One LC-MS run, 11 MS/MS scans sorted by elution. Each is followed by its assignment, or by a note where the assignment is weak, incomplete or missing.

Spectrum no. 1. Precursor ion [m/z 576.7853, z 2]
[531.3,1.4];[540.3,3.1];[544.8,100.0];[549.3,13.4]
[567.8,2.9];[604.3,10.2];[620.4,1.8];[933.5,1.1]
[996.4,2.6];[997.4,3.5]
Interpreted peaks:
549.3  b_2
604.3  y_6
567.8  prec-18^2
620.4  b_3
531.3  b_2-18
Best match: (+304.21)-EDAPGGM(+15.99)R
Confidence in the match: 0.90
PTMs: a TMTpro tag on the N-terminus and oxidation on M7; Calculated monoisotopic mass: 1151.5566 Da; Protein's organism: Streptomyces formicae

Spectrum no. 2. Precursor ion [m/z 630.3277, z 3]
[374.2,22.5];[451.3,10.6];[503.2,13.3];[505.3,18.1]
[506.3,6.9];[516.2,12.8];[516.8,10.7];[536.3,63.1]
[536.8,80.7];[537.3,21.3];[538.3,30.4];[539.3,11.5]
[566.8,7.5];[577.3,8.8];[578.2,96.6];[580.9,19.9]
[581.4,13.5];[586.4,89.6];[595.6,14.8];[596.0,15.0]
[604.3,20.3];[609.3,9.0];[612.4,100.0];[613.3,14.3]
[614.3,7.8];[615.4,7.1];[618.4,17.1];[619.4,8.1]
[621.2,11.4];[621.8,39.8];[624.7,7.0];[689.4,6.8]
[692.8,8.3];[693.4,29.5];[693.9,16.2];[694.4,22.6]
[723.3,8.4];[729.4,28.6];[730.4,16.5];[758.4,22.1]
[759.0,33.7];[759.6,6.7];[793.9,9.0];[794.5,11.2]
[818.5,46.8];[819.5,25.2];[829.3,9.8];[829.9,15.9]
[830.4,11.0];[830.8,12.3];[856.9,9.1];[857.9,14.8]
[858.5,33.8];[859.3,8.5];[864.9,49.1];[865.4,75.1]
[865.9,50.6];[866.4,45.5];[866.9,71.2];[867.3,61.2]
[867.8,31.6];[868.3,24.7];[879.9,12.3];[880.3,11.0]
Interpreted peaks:
536.8  y_10^2
818.5  b_5
858.5  y_8
729.4  y_7
819.5  b_5+i
374.2  y_4
758.4  b_11^2
580.9  b_8^2
505.3  b_2
618.4  b_3
730.4  y_7+i
693.9  b_10^2
857.9  b_14^2
503.2  y_5
516.2  b_7^2
829.3  b_13^2
793.9  b_12^2
859.3  y_8+i
692.8  y_13^2
619.4  b_3+i
624.7  prec-18^3
506.3  b_2+i
689.4  b_4
Best match: (+304.21)-AEIAEGREPEEAAGR
Confidence in the match: 0.99
PTMs: a TMTpro tag on the N-terminus; Calculated monoisotopic mass: 1887.9611 Da; Protein's organism: Streptomyces formicae

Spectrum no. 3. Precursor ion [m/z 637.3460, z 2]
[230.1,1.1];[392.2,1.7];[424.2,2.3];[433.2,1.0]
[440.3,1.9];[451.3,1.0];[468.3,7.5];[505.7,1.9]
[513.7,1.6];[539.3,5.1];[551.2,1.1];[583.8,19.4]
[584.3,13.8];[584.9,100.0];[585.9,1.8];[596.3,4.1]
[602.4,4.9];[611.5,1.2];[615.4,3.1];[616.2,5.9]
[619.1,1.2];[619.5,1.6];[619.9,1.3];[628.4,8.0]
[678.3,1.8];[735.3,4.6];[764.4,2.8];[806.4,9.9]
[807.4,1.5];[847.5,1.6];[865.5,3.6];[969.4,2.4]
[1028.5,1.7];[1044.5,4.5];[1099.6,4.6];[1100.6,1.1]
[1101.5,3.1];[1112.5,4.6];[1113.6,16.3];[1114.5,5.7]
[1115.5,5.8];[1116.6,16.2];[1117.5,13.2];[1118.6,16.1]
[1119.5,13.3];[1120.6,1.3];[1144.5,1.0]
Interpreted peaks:
806.4  y_8
628.4  prec-18^2
468.3  b_1
539.3  b_2
735.3  y_7
1099.6  b_8
596.3  b_3
865.5  b_6
764.4  b_5
440.3  a_1
1028.5  b_7
807.4  y_8+i
1100.6  b_8+i
Best match: (+304.21)-YAGPATYAR
Confidence in the match: 0.90
PTMs: a TMTpro tag on the N-terminus; Calculated monoisotopic mass: 1272.6787 Da; Protein's organism: Streptomyces formicae

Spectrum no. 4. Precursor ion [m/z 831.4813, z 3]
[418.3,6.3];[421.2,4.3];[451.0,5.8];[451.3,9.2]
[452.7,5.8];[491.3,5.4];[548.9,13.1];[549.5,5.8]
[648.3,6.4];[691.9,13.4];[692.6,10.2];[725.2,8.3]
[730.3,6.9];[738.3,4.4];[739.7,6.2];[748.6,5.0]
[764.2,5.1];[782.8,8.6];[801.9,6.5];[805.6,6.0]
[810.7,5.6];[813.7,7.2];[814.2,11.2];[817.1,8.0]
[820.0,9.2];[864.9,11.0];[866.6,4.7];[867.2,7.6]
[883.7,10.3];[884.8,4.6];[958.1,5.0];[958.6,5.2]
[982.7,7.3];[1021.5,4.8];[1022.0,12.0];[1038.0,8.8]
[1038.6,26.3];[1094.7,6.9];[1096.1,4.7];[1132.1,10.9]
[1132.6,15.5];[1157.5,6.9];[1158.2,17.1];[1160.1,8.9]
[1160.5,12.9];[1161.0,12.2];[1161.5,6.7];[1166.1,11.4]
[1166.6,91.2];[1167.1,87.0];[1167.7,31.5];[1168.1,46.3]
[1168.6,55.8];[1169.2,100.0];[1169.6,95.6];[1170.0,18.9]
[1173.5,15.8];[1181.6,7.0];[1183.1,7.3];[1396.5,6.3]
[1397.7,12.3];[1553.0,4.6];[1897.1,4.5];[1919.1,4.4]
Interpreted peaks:
1038.6  y_14^2
691.9  y_7^2
548.9  y_4^2
1022.0  b_14^2
814.2  y_10^2
864.9  y_11^2
883.7  y_2
451.3  y_1
982.7  y_3
418.3  b_1
1396.5  b_11
764.2  b_4
958.1  y_13^2
866.6  y_2-17
884.8  y_2+i
1897.1  y_13-18
Best match: (+304.21)-LC(+57.02)SVTGSTSAQNVK(+304.21)K(+304.21)
Confidence in the match: 0.90
PTMs: a TMTpro tag on the N-terminus, carbamidomethylation on C2, a TMTpro tag on K14 and a TMTpro tag on K15; Calculated monoisotopic mass: 2491.4250 Da; Protein's organism: Streptomyces formicae

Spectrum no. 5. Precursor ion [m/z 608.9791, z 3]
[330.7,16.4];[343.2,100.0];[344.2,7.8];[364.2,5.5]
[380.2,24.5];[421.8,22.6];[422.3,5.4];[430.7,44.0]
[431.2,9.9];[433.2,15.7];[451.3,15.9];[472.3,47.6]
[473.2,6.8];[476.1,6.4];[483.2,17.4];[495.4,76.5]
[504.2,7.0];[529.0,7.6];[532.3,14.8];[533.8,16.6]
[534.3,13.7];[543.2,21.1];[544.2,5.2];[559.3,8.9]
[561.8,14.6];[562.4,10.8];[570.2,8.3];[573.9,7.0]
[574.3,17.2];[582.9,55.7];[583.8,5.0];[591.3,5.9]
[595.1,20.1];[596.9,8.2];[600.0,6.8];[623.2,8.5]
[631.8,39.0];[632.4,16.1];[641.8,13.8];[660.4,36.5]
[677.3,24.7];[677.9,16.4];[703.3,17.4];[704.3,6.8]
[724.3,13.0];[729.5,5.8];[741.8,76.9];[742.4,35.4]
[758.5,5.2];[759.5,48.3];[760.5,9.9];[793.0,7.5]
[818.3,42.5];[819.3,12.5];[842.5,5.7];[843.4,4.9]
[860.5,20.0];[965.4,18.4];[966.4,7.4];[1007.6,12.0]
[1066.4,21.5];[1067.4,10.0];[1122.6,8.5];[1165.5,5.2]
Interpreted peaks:
343.2  y_3
741.8  b_10^2
495.4  b_6-18^2
759.5  b_4
472.3  y_4
430.7  b_5^2
818.3  y_7
660.4  b_3
677.3  b_9^2
1066.4  y_9
543.2  y_5
860.5  b_5
965.4  y_8
703.3  y_6
483.2  y_8^2
574.3  y_10-18^2
533.8  y_9^2
632.4  a_3
433.2  b_1
532.3  b_2
561.8  b_7^2
641.8  b_8^2
819.3  y_7+i
1007.6  b_6
1067.4  y_9+i
760.5  b_4+i
1122.6  b_7
966.4  y_8+i
704.3  y_6+i
473.2  y_4+i
842.5  b_5-18
544.2  y_5+i
1165.5  y_10
Best match: (+304.21)-QVQVTFDC(+57.02)AEPAR
Confidence in the match: 0.99
PTMs: a TMTpro tag on the N-terminus and carbamidomethylation on C8; Calculated monoisotopic mass: 1823.9161 Da; Protein's organism: Streptomyces formicae

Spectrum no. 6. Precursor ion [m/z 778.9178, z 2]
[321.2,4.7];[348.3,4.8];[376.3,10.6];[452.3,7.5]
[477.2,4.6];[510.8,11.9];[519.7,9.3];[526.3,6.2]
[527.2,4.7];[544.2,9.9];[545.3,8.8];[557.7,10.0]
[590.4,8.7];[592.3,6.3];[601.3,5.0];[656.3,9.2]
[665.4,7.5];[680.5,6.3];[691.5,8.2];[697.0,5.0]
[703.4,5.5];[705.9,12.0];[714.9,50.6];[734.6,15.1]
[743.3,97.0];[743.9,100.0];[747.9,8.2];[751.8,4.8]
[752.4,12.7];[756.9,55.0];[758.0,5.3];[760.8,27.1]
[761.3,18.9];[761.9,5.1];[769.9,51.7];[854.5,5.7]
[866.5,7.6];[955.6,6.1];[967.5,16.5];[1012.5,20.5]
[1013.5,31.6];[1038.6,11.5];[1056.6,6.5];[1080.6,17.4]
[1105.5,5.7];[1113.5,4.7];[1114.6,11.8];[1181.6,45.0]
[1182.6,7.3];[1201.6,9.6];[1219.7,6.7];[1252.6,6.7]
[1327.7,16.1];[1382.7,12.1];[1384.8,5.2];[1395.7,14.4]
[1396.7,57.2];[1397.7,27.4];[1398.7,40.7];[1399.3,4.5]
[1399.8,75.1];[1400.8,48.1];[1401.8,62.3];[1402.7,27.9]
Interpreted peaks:
769.9  prec-18^2
1181.6  y_9
1080.6  y_8
967.5  y_7
1382.7  b_9
1038.6  b_7-18
376.3  b_1
1201.6  b_8-18
590.4  b_3
691.5  b_4
866.5  y_6
1182.6  y_9+i
1219.7  b_8
1056.6  b_7
955.6  b_6
854.5  b_5
703.4  y_5
348.3  a_1
321.2  y_2-17
477.2  b_2
Best match: (+304.21)-ATLTYTTYYR
Confidence in the match: 0.90
PTMs: a TMTpro tag on the N-terminus; Calculated monoisotopic mass: 1555.8207 Da; Protein's organism: Streptomyces formicae

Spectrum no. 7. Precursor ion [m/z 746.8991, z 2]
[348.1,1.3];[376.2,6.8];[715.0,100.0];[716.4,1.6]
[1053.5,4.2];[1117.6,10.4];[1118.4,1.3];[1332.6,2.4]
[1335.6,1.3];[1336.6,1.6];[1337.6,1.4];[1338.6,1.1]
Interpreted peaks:
1117.6  y_10
376.2  b_1
716.4  b_4
Best match: (+304.21)-APGWIM(+15.99)AEAAR
Confidence in the match: 0.60

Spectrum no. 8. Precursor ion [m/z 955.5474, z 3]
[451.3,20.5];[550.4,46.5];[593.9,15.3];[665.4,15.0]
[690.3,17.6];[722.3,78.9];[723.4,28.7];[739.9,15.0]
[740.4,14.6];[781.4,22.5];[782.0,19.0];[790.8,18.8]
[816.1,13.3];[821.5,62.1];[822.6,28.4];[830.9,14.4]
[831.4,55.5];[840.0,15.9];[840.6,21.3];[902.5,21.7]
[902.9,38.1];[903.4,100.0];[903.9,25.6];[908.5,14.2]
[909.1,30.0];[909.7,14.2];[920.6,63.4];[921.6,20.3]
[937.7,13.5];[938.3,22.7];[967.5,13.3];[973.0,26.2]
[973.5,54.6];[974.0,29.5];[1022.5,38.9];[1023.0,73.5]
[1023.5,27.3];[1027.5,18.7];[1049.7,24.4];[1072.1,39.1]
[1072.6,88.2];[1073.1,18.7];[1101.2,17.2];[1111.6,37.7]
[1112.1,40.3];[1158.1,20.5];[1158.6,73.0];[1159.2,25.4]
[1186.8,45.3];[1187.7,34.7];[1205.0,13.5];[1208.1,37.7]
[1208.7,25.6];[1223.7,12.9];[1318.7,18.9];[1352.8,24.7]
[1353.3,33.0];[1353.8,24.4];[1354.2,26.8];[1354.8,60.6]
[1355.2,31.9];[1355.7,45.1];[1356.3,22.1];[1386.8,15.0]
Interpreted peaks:
722.3  y_4
1023.0  b_13^2
920.6  y_6
821.5  y_5
973.5  b_12^2
550.4  y_2
1186.8  y_8
1072.1  b_14^2
1208.1  b_17^2
1187.7  y_8+i
723.4  y_4+i
822.6  y_5+i
1049.7  y_7
781.4  b_9-18^2
451.3  y_1
1158.1  b_16^2
921.6  y_6+i
790.8  b_9^2
690.3  b_7^2
840.0  b_10^2
593.9  y_8^2
665.4  y_3
739.9  b_8^2
1386.8  y_10
908.5  b_11^2
967.5  b_3
816.1  y_17^3
Best match: (+304.21)-DK(+304.21)DVANQVTVHEVVGDVK(+304.21)
Confidence in the match: 0.99
PTMs: a TMTpro tag on the N-terminus, a TMTpro tag on K2 and a TMTpro tag on K18; Calculated monoisotopic mass: 2863.6225 Da; Protein's organism: Streptomyces formicae

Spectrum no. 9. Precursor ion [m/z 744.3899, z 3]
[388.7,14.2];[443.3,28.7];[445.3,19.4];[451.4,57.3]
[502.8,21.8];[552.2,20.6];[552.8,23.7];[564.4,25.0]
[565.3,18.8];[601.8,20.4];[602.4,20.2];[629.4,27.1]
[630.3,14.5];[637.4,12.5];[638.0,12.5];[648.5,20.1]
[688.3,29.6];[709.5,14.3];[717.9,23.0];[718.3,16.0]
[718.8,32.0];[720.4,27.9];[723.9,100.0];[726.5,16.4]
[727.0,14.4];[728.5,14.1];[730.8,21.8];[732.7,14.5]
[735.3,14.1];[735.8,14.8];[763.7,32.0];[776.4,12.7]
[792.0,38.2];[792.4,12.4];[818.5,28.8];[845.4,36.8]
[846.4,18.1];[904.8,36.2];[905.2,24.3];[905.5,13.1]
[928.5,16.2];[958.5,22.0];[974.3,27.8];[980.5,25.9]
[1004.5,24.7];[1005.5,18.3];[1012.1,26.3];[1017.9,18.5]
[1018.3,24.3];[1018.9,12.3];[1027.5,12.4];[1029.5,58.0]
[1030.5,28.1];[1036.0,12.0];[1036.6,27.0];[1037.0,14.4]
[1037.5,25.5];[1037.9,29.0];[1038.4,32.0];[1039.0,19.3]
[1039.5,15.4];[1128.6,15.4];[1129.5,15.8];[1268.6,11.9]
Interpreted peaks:
1029.5  y_9
845.4  y_7
1030.5  y_9+i
629.4  y_5
1004.5  b_8
958.5  y_8
601.8  b_10^2
648.5  b_4
1005.5  b_8+i
846.4  y_7+i
1128.6  y_10
630.3  y_5+i
728.5  y_13^2
776.4  b_6
637.4  b_11^2
792.4  y_15^2
Best match: (+304.21)-NASAAGLDVVALTDHDTTR
Confidence in the match: 0.99
PTMs: a TMTpro tag on the N-terminus; Calculated monoisotopic mass: 2230.1514 Da; Protein's organism: Streptomyces formicae

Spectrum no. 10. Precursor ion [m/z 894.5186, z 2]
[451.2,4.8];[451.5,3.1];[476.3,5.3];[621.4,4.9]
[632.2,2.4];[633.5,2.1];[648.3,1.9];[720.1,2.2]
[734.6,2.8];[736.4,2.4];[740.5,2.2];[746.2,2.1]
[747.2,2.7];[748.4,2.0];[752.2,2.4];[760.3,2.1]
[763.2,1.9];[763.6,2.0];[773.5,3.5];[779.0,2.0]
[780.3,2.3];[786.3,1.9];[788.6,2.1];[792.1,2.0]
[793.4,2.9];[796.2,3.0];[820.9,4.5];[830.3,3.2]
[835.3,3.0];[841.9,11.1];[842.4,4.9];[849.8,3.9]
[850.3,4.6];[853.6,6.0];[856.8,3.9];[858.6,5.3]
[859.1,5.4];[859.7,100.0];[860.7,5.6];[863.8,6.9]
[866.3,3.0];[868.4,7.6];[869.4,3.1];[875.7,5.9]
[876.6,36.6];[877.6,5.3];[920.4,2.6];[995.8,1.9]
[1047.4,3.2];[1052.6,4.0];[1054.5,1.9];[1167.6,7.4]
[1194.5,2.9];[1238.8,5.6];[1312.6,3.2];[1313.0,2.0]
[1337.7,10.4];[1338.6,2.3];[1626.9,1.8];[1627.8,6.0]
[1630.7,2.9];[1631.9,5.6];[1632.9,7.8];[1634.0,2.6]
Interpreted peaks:
1337.7  b_10
1167.6  b_8
1238.8  b_9
476.3  b_2
621.4  y_3
451.2  y_1
1052.6  y_7
793.4  b_5
734.6  y_4
736.4  b_4
1338.6  b_10+i
1054.5  b_7
Best match: (+304.21)-GNPYGNFLAVK(+304.21)
Confidence in the match: 0.90
PTMs: a TMTpro tag on the N-terminus and a TMTpro tag on K11; Calculated monoisotopic mass: 1787.0227 Da; Protein's organism: Streptomyces formicae

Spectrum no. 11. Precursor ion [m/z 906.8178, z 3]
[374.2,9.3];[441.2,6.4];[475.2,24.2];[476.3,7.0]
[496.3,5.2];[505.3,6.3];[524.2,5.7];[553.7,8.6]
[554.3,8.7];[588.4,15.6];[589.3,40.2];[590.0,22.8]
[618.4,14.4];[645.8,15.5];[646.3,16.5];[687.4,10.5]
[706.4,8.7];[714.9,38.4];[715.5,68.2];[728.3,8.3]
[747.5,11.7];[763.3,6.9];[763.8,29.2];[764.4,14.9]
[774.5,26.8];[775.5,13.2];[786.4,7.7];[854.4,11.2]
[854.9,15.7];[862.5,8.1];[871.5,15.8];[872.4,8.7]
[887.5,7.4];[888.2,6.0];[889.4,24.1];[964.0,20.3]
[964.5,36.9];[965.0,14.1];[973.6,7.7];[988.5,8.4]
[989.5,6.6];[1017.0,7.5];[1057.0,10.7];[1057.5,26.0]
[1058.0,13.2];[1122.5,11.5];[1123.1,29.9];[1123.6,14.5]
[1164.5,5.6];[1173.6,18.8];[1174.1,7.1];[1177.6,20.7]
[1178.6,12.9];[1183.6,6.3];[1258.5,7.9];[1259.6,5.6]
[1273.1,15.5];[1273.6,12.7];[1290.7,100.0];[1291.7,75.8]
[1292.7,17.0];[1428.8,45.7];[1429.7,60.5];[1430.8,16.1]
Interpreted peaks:
1290.7  b_9
1291.7  b_9+i
1428.8  y_13
589.3  b_8^2
714.9  y_13^2
1123.1  b_18^2
774.5  y_7
475.2  y_4
1177.6  b_8
964.0  b_15-18^2
1173.6  b_19^2
588.4  y_5
1273.1  b_21^2
618.4  b_3
775.5  y_7+i
1178.6  b_8+i
747.5  b_4
687.4  y_6
374.2  y_3
988.5  y_9
862.5  b_5
887.5  y_8
476.3  y_4+i
989.5  y_9+i
505.3  b_2
496.3  b_6^2
Best match: (+304.21)-SIIEDEDAIPEDVTISVLTQAR
Confidence in the match: 0.99
PTMs: a TMTpro tag on the N-terminus; Calculated monoisotopic mass: 2717.4296 Da; Protein's organism: Streptomyces formicae

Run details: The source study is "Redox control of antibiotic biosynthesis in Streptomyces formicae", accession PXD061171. Sample organism: Streptomyces formicae. The sample: material: whole-cell biomass; medium: SFM agar; time: 5 days growth. The protease here was trypsin. Instrument and fragmentation method: Orbitrap Eclipse, CID. Fragments were measured at unit resolution, so match them within 0.5 m/z.